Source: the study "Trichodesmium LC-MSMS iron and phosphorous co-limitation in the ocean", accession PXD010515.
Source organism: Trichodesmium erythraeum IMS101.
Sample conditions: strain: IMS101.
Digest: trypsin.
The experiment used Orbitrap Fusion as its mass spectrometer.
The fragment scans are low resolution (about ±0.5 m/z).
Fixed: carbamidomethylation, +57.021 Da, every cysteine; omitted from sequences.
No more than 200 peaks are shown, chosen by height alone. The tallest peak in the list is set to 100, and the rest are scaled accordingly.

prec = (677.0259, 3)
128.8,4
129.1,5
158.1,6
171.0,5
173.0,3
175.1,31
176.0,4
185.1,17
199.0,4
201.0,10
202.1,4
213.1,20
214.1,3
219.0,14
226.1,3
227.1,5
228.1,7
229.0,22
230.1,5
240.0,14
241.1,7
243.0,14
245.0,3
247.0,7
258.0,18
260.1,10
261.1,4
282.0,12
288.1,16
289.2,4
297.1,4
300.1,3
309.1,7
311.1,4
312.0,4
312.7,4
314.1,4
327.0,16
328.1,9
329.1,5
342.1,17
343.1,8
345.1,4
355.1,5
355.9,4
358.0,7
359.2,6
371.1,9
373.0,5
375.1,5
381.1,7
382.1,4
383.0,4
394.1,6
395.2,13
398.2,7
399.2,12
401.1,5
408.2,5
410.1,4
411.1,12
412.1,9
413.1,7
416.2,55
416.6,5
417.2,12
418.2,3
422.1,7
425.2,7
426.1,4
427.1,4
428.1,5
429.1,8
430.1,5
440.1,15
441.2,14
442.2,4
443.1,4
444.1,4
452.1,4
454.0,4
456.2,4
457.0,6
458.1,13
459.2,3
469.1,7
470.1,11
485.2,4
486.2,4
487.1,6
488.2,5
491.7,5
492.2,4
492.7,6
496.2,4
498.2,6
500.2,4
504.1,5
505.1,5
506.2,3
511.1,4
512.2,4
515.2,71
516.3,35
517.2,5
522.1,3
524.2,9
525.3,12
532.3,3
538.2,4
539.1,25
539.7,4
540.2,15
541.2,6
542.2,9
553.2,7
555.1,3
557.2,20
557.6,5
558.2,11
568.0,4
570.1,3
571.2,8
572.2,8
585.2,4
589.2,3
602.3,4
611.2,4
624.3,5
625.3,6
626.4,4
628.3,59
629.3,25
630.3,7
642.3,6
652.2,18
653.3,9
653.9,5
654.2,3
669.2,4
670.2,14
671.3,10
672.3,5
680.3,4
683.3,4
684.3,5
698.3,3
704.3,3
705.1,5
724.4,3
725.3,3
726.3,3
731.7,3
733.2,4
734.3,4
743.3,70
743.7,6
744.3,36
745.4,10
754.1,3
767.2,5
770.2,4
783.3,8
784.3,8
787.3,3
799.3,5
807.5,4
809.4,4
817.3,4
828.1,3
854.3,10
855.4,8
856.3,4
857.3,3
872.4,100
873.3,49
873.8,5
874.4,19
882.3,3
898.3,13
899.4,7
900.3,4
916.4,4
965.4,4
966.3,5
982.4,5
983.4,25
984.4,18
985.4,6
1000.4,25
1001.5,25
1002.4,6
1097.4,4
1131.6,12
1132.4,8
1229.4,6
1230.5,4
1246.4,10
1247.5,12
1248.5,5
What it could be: {"VLEQSIIDMQEDLVQLR": "99%"}
PTMs: none; Molecular formula: C87H149N23O30S; Calculated mass: 2028.0561 Da; Backbone bonds with an ion: 15 of 16; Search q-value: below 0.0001; Protein's organism: Trichodesmium erythraeum; Observed mass: 2028.056 Da; Order not shown by the fragments: V1-L2
Fragment ions: 175.1 = y1, 288.1 = y2, 416.2 = y3, 515.2 = y4, 258.0 = y4^2+, 628.3 = y5, 743.3 = y6, 872.4 = y7, 1000.4 = y8, 1131.6 = y9, 1246.4 = y10, 213.1 = b2, 342.1 = b3, 470.1 = b4, 557.2 = b5, 670.2 = b6, 783.3 = b7, 898.3 = b8, 399.2 = y3-17, 854.3 = y7-18, 983.4 = y8-17, 652.2 = b6-18, 185.1 = a2, 629.3 = y5 iso1, 873.3 = y7 iso1, 899.4 = b8 iso1, 984.4 = y8-17 iso1, 1132.4 = y9 iso1